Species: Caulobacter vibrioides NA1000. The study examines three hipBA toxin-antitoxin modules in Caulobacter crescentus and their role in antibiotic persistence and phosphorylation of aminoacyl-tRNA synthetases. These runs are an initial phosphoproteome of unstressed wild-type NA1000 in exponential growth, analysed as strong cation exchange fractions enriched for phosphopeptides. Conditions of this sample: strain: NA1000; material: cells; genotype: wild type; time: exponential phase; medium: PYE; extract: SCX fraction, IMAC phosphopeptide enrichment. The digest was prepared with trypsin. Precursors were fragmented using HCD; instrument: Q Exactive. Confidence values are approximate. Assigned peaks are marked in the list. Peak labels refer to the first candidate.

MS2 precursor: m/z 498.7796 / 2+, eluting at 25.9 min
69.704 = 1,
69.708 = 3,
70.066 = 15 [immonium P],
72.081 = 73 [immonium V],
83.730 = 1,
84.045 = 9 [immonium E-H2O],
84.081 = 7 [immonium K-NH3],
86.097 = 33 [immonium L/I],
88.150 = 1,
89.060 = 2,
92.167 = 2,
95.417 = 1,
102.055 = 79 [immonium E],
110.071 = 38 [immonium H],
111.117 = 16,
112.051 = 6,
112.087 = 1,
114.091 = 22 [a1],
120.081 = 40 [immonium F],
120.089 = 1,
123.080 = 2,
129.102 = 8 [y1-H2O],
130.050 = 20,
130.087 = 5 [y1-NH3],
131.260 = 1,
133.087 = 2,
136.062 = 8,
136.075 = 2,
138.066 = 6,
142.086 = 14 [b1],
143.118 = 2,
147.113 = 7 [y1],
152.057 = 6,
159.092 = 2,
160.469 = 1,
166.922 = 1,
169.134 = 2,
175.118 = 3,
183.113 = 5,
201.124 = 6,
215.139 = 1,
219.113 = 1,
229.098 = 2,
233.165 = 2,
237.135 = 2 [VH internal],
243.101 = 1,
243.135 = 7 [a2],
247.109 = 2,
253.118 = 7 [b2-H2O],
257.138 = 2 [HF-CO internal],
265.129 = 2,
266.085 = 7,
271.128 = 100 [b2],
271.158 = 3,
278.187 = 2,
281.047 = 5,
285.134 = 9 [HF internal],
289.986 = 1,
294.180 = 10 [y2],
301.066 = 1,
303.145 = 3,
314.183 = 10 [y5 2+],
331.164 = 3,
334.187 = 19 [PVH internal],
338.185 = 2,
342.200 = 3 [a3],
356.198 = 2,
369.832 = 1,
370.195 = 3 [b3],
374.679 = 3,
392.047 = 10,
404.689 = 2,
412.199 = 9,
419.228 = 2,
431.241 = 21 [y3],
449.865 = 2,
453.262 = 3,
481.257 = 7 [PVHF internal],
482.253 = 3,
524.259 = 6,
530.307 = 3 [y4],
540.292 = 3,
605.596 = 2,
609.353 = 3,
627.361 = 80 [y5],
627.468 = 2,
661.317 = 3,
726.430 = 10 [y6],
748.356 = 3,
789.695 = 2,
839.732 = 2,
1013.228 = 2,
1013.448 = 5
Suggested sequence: [+27.9949]-IEVPVHFK
Reliability: 85%
Modifications: formylation on the N-terminus
Elemental formula: C48H73N11O12
Matched intensity: 75%
From protein: Large ribosomal subunit protein bL25 (rplY, B8GZU9)
Position in protein: 104-111
Observed mass: 995.545 Da
Residues whose order the peaks leave open: none